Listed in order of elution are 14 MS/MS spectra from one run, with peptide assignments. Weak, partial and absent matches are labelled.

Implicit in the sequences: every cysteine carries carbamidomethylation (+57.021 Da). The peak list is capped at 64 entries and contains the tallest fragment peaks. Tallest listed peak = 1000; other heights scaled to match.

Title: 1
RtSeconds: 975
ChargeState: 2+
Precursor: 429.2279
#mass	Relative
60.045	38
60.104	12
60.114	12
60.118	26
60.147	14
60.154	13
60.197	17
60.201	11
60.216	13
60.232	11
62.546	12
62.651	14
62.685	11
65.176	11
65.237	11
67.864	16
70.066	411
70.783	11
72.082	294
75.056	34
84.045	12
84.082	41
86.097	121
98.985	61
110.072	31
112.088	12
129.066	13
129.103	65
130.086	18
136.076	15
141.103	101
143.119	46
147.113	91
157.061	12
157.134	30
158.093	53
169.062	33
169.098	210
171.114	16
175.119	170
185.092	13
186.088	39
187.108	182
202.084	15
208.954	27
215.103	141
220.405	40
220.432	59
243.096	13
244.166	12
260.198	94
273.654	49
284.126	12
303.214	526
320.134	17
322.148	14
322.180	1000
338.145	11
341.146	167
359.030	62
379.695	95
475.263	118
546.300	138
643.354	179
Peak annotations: y1 = 175.12 | y2 = 303.21 | y4 = 475.26 | y5 = 546.30 | y5++ = 273.65 | y6 = 643.35 | y6++ = 322.18 | y7++ = 379.70 | b2 = 215.10 | y1-NH3 = 158.09 | a2 = 187.11 | int AG = 129.07 | int PA-CO = 141.10 | int PA = 169.10 | int DPA = 284.13 | int DPAG = 341.15 | immonium P = 70.07 | immonium V = 72.08 | immonium K-NH3 = 84.08 | immonium R-NH3 = 112.09
First choice: VDPAGDKR (0.99)
Theoretical neutral mass: 856.4403 Da

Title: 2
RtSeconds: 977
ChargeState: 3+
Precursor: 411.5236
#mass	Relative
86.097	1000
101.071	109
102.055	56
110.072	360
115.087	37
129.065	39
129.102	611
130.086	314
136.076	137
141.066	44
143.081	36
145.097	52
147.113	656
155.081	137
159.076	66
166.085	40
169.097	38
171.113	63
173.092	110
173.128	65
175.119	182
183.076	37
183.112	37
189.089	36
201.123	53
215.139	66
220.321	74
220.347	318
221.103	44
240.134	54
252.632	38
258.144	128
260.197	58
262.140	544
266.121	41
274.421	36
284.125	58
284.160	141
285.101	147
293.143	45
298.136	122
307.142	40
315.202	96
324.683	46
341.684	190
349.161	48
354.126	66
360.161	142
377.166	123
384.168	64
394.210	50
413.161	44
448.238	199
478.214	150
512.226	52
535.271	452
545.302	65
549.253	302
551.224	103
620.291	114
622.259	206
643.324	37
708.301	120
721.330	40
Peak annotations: y1 = 147.11 | y2 = 262.14 | y3 = 377.17 | y3++ = 189.09 | y4 = 478.21 | y5 = 549.25 | y6 = 620.29 | y7 = 721.33 | b3 = 384.17 | b4 = 512.23 | b5++ = 307.14 | y1-H2O = 129.10 | y1-NH3 = 130.09 | y5-H2O++ = 266.12 | b2-CH4SO = 183.11 | b5-H2O++ = 298.14 | int M(+15.99)HQ = 413.16 | immonium Q = 101.07 | immonium H = 110.07
First choice: VM(+15.99)HQTAATDDK (0.99)
Theoretical neutral mass: 1231.5503 Da

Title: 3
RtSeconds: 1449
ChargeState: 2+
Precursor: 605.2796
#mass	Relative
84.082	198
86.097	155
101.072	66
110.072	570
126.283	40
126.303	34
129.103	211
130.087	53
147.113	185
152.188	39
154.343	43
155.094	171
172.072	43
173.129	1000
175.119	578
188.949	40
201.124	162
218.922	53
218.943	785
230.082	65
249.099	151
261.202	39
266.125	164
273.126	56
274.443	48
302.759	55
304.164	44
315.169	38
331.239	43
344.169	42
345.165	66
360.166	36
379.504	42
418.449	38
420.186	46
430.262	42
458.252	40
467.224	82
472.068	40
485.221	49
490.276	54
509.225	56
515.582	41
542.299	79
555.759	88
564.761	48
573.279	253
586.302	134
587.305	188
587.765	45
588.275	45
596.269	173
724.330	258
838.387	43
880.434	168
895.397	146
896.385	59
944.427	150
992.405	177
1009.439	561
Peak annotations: y1 = 175.12 | y2 = 304.16 | y3 = 467.22 | y4 = 596.27 | y6 = 724.33 | y8 = 895.40 | y9 = 1009.44 | b2 = 201.12 | b3 = 315.17 | y9-NH3 = 992.41 | a2 = 173.13
First choice: TVNGNGAEYER (0.99)
Theoretical neutral mass: 1208.5422 Da

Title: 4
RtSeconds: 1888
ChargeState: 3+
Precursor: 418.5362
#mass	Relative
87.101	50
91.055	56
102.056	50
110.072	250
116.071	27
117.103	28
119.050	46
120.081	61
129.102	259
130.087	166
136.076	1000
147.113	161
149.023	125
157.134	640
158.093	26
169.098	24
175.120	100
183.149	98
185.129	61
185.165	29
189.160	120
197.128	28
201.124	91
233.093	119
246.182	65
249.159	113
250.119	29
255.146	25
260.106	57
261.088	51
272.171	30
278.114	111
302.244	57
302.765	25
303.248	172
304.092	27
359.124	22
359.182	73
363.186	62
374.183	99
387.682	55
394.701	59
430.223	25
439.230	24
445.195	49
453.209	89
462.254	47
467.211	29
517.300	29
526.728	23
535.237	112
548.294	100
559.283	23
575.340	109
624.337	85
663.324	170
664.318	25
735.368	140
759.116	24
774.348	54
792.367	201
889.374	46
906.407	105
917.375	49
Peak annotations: y1 = 147.11 | y4 = 548.29 | y5 = 663.32 | y6 = 792.37 | y7 = 906.41 | y8++ = 535.24 | b2 = 185.13 | y1-H2O = 129.10 | y1-NH3 = 130.09 | y6-H2O = 774.35 | y6-H2O++ = 387.68 | y7-NH3 = 889.37 | y7-NH3++ = 445.20 | y8-NH3++ = 526.73 | a2 = 157.13 | int YN-CO = 250.12 | int YN = 278.11 | immonium E = 102.06 | immonium Y = 136.08
First choice: AIYNEDMNRK (0.99)
Theoretical neutral mass: 1252.5870 Da

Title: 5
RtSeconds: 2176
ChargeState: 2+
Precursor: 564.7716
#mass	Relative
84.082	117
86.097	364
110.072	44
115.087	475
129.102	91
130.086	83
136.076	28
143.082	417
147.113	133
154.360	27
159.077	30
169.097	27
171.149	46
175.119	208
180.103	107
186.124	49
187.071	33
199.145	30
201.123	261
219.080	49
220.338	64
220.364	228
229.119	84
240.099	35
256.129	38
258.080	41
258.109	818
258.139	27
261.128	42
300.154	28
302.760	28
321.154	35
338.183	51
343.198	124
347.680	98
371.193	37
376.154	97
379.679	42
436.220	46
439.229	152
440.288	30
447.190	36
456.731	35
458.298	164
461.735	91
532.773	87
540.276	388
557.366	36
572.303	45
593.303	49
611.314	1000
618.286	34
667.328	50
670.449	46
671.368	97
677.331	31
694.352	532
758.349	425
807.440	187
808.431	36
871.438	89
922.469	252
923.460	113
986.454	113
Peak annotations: y1 = 175.12 | y2 = 338.18 | y3 = 439.23 | y4 = 540.28 | y5 = 611.31 | y6 = 758.35 | y6++ = 379.68 | y7 = 871.44 | y7++ = 436.22 | y8 = 986.45 | b2 = 143.08 | b3 = 258.11 | b4 = 371.19 | y2-NH3 = 321.15 | y5-H2O = 593.30 | y6-CH4SO = 694.35 | y6-CH4SO++ = 347.68 | y7-CH4SO = 807.44 | y8-CH4SO = 922.47 | b3-H2O = 240.10 | a2 = 115.09 | a4 = 343.20 | p-CH4SO++ = 532.77 | int AD-CO = 159.08 | int AD = 187.07 | int DL-CO = 201.12 | int M(+15.99)A = 219.08 | int DL = 229.12 | int LM(+15.99) = 261.13 | int ADL = 300.15 | int DLM(+15.99) = 376.15 | int ADLM(+15.99) = 447.19 | immonium L/I = 86.10 | immonium Y = 136.08
First choice: AADLM(+15.99)ATTYR (0.99)
Theoretical neutral mass: 1127.5281 Da

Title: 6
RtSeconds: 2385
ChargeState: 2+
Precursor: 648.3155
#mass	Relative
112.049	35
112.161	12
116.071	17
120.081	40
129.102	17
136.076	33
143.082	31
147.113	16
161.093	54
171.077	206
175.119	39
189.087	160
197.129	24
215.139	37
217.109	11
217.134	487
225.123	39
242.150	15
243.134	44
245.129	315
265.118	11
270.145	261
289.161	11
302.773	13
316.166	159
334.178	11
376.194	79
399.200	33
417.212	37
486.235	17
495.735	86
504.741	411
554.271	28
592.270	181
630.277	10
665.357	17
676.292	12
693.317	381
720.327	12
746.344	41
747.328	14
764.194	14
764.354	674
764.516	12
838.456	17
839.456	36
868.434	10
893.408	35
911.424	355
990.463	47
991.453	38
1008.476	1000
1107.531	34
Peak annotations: y1 = 175.12 | y2 = 289.16 | y3 = 376.19 | y5 = 592.27 | y6 = 693.32 | y7 = 764.35 | y8 = 911.42 | y9 = 1008.48 | y9++ = 504.74 | y10 = 1107.53 | y10++ = 554.27 | b2 = 189.09 | y6-NH3 = 676.29 | y7-H2O = 746.34 | y7-NH3 = 747.33 | y8-H2O = 893.41 | y9-H2O = 990.46 | y9-NH3 = 991.45 | y9-H2O++ = 495.74 | b2-H2O = 171.08 | b3-H2O = 270.15 | a2 = 161.09 | int VP = 197.13 | int PF-CO = 217.13 | int PF = 245.13 | int PFA = 316.17 | int PFAT = 417.21 | immonium F = 120.08
First choice: STVPFATSESNR (0.99)
Theoretical neutral mass: 1294.6153 Da

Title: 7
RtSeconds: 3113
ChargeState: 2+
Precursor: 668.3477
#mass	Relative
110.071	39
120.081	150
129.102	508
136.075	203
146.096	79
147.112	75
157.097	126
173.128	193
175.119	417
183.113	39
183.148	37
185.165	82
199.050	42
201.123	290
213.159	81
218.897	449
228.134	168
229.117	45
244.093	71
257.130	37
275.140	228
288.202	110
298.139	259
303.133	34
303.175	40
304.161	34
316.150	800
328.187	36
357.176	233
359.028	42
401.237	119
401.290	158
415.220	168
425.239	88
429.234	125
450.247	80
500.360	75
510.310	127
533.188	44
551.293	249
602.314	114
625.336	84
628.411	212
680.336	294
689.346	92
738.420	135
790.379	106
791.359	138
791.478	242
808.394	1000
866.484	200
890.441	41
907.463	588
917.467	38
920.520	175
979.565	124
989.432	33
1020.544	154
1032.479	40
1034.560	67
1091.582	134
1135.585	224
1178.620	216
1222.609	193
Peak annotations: y1 = 175.12 | y2 = 303.18 | y3 = 450.25 | y4 = 551.29 | y5 = 680.34 | y6 = 808.39 | y7 = 907.46 | y8 = 1020.54 | y10 = 1222.61 | b2 = 201.12 | b3 = 316.15 | b4 = 429.23 | y6-H2O = 790.38 | y7-NH3 = 890.44 | b2-H2O = 183.11 | b3-H2O = 298.14 | a2 = 173.13 | a4 = 401.24 | int LV-CO = 185.17 | int LV = 213.16 | int VQ = 228.13 | int DL = 229.12 | int DLV = 328.19 | int VQE = 357.18 | int SDLV = 415.22 | immonium F = 120.08
First choice: ISDLVQETFQR (0.99)
Theoretical neutral mass: 1334.6830 Da

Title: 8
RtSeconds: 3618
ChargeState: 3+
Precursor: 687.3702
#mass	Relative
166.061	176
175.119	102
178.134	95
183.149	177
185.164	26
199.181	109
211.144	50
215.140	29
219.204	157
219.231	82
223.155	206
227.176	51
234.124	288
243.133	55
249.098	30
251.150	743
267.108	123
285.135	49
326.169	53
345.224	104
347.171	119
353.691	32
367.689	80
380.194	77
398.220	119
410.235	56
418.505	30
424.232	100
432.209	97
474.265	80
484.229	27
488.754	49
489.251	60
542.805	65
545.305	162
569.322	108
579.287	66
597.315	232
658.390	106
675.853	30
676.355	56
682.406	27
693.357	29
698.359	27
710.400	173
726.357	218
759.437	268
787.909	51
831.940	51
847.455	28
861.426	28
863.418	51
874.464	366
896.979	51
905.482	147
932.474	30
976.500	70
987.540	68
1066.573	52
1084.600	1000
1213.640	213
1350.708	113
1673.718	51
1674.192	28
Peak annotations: y1 = 175.12 | y3 = 345.22 | y4 = 474.27 | y5 = 545.31 | y6 = 658.39 | y7 = 759.44 | y8 = 874.46 | y9 = 987.54 | y10 = 1084.60 | y10++ = 542.81 | y11 = 1213.64 | y12 = 1350.71 | y12++ = 675.85 | y15++ = 831.94 | y16++ = 905.48 | b2 = 251.15 | b3 = 398.22 | b5 = 597.32 | b6 = 710.40 | b7 = 847.46 | b7++ = 424.23 | b8 = 976.50 | b8++ = 488.75 | y14-NH3++ = 787.91 | a2 = 223.16 | a5 = 569.32 | a6 = 682.41 | int PI-CO = 183.15 | int PI = 211.14 | int TL = 215.14 | int HE-H2O = 249.10 | int HE = 267.11 | int HF = 285.14 | int PID = 326.17 | int FAQ = 347.17 | int LHE = 380.19 | int HFAQ = 484.23 | b8++ isotope = 489.25
First choice: LHFAQLHEPIDTLAEAVR (0.99)
Theoretical neutral mass: 2059.0851 Da

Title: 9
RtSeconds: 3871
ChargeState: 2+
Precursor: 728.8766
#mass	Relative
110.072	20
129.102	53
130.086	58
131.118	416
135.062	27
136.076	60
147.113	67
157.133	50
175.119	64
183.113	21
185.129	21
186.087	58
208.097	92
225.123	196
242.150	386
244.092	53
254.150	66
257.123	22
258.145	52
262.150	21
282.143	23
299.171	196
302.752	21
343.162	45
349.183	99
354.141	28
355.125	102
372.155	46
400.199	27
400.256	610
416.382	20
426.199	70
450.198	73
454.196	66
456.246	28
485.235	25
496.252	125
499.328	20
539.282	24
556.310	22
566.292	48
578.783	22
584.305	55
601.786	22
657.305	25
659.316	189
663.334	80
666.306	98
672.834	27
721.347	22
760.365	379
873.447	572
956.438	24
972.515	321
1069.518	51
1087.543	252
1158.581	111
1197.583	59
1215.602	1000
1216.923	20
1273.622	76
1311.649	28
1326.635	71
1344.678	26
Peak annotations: y1 = 175.12 | y2 = 262.15 | y3 = 349.18 | y4 = 496.25 | y5 = 659.32 | y6 = 760.37 | y7 = 873.45 | y8 = 972.52 | y9 = 1087.54 | y10 = 1158.58 | y11 = 1215.60 | b2 = 242.15 | b3 = 299.17 | b5 = 485.24 | b6 = 584.31 | y11-H2O = 1197.58 | y12-NH3 = 1326.64 | y12-H2O++ = 663.33 | b2-NH3 = 225.12 | b3-NH3 = 282.14 | b6-H2O = 566.29 | a6 = 556.31 | int QG = 186.09 | int GAD = 244.09 | int QGA = 257.12 | int GADV = 343.16 | int QGAD = 372.16 | immonium Y = 136.08
First choice: LQGADVLTYFSSR (0.99)
Theoretical neutral mass: 1455.7358 Da

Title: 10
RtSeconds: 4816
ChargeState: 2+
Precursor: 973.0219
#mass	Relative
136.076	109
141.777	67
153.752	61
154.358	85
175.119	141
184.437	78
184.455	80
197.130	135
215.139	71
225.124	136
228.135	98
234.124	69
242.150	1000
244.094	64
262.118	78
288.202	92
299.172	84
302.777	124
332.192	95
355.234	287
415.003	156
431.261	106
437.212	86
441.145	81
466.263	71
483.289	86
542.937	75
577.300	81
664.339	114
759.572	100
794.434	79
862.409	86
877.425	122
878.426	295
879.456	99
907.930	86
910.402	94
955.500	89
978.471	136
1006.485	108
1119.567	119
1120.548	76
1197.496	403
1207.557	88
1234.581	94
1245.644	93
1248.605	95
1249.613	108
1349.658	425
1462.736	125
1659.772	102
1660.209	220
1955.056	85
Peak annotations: y3 = 332.19 | y4 = 431.26 | y9 = 1006.49 | y10 = 1119.57 | y11 = 1248.61 | y12 = 1349.66 | y13 = 1462.74 | b2 = 242.15 | b3 = 355.23 | b4 = 483.29 | b2-NH3 = 225.12 | b4-NH3 = 466.26 | y11 isotope = 1249.61
First choice: LQIQITELEMSLDVANK (0.99)
Theoretical neutral mass: 1944.0238 Da

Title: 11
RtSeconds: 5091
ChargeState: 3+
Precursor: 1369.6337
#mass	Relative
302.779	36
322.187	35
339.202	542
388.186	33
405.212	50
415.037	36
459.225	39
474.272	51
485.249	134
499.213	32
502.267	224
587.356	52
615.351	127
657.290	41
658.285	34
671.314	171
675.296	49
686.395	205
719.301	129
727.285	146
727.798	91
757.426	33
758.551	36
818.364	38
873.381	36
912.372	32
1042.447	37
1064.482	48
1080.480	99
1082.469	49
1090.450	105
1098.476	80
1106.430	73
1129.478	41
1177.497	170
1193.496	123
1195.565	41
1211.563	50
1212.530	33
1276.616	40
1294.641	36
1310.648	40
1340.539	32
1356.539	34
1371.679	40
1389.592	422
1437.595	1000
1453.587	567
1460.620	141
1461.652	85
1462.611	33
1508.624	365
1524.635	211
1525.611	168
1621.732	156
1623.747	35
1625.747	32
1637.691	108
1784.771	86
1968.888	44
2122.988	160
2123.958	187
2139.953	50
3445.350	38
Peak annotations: y2 = 322.19 | y3 = 485.25 | y5 = 671.31 | y7 = 873.38 | y9 = 1090.45 | y10 = 1177.50 | y11 = 1340.54 | y12 = 1437.60 | y12++ = 719.30 | y13 = 1508.62 | y14 = 1621.73 | y15 = 1784.77 | y18 = 2122.99 | b9 = 912.37 | b11 = 1098.48 | b12 = 1211.56 | b13 = 1310.65 | b11-H2O = 1080.48 | int PLQ = 339.20 | int LQY = 405.21 | int PLQY = 502.27 | int PLQYL = 615.35
First choice: LTDSGAM(+15.99)GYSVIVSATASDAAPLQYLAPYSGCAMGEYFR (0.90)
Theoretical neutral mass: 4105.8748 Da

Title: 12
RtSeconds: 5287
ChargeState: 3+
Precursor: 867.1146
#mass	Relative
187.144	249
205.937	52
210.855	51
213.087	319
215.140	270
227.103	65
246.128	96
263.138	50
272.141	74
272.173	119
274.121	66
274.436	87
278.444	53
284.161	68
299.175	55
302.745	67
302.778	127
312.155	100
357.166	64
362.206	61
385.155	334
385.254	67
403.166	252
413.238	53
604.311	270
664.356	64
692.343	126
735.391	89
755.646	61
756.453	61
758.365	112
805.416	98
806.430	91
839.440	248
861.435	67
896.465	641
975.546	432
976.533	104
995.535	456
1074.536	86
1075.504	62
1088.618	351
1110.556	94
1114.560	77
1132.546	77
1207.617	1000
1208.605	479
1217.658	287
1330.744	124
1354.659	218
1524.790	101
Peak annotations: y2 = 272.17 | y3 = 385.25 | y7 = 839.44 | y8 = 896.47 | y9 = 995.54 | y10 = 1110.56 | y11 = 1207.62 | y11++ = 604.31 | y14 = 1524.79 | b2 = 215.14 | b3 = 362.21 | b11-H2O = 1114.56 | a2 = 187.14 | p-NH3+++ = 861.44 | int PD = 213.09 | int PE = 227.10 | int PDV = 312.16
First choice: TLFAMPETAIGLFPDVGGSYFLPR (0.90)
Theoretical neutral mass: 2598.3192 Da

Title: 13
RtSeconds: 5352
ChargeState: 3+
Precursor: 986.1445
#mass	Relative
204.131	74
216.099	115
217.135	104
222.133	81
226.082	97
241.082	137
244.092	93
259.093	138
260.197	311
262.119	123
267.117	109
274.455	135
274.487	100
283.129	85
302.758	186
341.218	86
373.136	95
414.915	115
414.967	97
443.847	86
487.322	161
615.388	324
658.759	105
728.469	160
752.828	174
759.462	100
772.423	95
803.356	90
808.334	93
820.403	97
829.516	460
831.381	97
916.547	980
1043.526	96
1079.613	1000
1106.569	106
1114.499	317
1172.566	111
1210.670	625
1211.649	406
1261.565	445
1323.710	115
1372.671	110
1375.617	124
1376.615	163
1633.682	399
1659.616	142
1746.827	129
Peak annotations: y2 = 260.20 | y4 = 487.32 | y5 = 615.39 | y6 = 728.47 | y7 = 829.52 | y8 = 916.55 | y9 = 1079.61 | b7 = 831.38 | b10 = 1114.50 | b11 = 1261.57 | b12 = 1375.62 | b13++ = 752.83 | b14 = 1633.68 | int NE-CO = 216.10 | int NE-H2O = 226.08 | int EE-H2O = 241.08 | int NE = 244.09 | int EE = 259.09 | int FN = 262.12 | int NIL = 341.22 | int NEE = 373.14 | b12 isotope = 1376.62
First choice: GLFNFDHPDAFNEELMYSTLQNILK (0.99)
Theoretical neutral mass: 2955.4113 Da

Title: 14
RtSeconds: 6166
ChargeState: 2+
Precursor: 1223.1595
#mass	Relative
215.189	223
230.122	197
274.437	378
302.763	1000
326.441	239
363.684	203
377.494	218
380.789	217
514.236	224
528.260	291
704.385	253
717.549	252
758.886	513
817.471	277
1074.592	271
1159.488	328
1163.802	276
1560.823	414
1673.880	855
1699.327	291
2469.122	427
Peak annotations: y6 = 704.39 | y7 = 817.47 | y10 = 1074.59 | y14 = 1560.82 | y15 = 1673.88
First choice: LLPTM(+15.99)SILDEELSAVIESLLDK (0.60)

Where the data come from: The biological material was derived from Drosophila melanogaster. Experimental condition: material: flight muscle. Cleaved with trypsin. The instrument in this experiment was Q Exactive HF; ions were fragmented by HCD.